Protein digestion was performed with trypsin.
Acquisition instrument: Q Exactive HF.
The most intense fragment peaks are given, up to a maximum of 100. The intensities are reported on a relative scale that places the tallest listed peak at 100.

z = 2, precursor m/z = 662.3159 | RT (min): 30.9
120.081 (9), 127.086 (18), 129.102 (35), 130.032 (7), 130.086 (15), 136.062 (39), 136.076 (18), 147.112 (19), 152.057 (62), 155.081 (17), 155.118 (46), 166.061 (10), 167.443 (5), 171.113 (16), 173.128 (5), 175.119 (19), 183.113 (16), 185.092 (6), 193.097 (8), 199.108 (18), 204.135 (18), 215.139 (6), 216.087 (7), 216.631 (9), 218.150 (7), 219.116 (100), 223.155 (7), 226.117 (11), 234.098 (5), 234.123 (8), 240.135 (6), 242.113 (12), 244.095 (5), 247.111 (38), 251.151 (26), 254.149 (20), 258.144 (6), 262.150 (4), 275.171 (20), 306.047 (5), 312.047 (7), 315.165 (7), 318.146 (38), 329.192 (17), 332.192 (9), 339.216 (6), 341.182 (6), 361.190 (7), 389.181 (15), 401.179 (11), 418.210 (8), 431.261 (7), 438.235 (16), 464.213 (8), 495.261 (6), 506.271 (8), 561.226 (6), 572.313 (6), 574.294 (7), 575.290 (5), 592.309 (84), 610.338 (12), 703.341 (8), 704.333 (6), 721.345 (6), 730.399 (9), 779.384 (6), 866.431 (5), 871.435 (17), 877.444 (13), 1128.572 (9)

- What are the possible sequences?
  M[+15.9949]VAEGVEPGYAGK
Confidence: almost certain

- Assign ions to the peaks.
  147.11 y1
204.14 y2
275.17 y3
438.24 y4
495.26 y5
592.31 y6
721.35 y7
877.44 y9
247.11 b2
318.15 b3
129.10 y1-H2O
130.09 y1-NH3
258.14 y3-NH3
575.29 y6-NH3
703.34 y7-H2O
704.33 y7-NH3
183.11 b2-CH4SO
254.15 b3-CH4SO
219.12 a2
389.18 int. PGYA
136.08 Imm-Y